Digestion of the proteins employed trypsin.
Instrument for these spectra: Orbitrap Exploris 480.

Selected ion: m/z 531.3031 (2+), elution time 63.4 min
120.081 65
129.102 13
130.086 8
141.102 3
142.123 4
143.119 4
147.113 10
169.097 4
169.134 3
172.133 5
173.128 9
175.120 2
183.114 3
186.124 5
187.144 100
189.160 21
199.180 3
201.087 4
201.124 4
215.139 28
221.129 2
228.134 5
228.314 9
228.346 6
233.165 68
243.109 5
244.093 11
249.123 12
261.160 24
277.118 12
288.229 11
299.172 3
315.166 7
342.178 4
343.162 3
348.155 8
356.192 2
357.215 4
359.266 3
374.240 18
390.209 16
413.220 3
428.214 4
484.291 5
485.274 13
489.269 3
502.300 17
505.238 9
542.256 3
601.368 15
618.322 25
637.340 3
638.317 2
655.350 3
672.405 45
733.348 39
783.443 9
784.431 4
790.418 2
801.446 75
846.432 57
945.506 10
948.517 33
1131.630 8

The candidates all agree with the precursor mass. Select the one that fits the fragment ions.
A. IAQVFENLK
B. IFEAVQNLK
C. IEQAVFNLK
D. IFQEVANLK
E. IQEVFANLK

Candidate B. Matched b and y ions: 3 for A, 9 for B, 4 for C, 5 for D and 3 for E.

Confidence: high
Fragment matches: y1 147.113, y3 374.240, y4 502.300, y5 601.368, y6 672.405, y7 801.446, y8 948.517, b2 261.160, b3 390.209, y1-H2O 129.102, y1-NH3 130.086, y3-NH3 357.215, y4-H2O 484.291, y4-NH3 485.274, y7-H2O 783.443, y7-NH3 784.431, a2 233.165, int. EA 201.087, int. VQ 228.134, int. QN 243.109, int. FE-CO 249.123, int. FE 277.118, int. AVQ 299.172, int. VQN 342.178, int. FEA 348.155, int. QNL 356.192, int. EAVQ 428.214, F immonium 120.081
Likely interfering peptide: TLLDIDNTR (2+, m/z 530.79): y1 175.120, b2 215.139, y4 505.238, y5 618.322, y6 733.348, y7 846.432